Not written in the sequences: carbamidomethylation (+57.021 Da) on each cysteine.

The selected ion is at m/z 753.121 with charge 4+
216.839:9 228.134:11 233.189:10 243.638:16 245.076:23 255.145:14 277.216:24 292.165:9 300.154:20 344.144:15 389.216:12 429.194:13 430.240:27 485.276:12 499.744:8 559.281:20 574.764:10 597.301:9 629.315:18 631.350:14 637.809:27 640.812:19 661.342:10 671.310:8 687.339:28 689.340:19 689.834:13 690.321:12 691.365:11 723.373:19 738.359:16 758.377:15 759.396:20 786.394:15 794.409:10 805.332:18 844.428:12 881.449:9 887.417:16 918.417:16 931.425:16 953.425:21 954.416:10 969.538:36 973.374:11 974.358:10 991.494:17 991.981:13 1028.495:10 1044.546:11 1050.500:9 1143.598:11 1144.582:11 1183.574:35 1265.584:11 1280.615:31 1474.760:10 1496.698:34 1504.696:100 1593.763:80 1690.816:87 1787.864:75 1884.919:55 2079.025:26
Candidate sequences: no reliable match

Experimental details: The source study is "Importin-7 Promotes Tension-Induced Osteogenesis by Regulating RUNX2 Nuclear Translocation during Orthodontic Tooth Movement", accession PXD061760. Biological source: Rattus norvegicus. Experimental condition: material: bone marrow mesenchymal stem cells (lysate); pull-down: anti-IPO7 antibody; extract: immunoprecipitate. Digestion enzyme: trypsin. The instrument was Q Exactive. These are deconvoluted peaks, so an ion of higher charge, the precursor included, can appear at its 1+ m/z.